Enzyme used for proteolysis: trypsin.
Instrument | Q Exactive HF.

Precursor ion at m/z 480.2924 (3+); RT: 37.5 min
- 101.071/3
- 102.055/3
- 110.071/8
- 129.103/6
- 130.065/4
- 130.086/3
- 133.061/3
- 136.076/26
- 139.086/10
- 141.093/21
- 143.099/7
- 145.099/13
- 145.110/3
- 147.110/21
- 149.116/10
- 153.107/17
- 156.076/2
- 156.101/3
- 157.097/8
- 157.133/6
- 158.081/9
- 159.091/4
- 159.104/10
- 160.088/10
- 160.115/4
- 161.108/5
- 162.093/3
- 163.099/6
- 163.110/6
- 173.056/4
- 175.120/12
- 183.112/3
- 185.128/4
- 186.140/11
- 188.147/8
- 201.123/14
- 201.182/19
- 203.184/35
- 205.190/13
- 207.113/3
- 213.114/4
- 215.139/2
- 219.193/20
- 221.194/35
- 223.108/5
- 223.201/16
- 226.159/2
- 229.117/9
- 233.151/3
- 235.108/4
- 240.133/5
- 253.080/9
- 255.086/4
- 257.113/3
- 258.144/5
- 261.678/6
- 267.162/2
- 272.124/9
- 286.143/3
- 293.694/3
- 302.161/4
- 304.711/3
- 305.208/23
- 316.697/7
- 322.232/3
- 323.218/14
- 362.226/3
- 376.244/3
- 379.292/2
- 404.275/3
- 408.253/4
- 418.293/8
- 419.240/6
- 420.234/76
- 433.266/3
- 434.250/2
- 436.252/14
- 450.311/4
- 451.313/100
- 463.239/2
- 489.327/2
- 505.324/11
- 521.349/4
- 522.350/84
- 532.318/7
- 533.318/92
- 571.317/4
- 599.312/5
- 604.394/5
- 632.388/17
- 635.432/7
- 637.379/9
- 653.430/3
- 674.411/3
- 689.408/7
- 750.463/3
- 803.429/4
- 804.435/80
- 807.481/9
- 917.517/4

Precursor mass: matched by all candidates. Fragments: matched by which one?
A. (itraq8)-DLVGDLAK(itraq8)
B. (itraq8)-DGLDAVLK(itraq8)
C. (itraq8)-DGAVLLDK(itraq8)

A
Matches (b and y ions) = 13 for A, 3 for B and 3 for C.

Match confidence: very strong
Peak annotations: internal VG-CO (129.103), internal VG (157.097), internal LA-CO (157.133), internal GD (173.056), internal LA (185.128), internal DL-CO (201.123), y1^2 (226.159), internal DL (229.117), y2^2 (261.678), tag ion (305.208), b1 (420.234), y1 (451.313), a2 (505.324), y2 (522.350), b2 (533.318), a3 (604.394), b3 (632.388), y3 (635.432), b4 (689.408), y4 (750.463), b5 (804.435), y5 (807.481), b6 (917.517)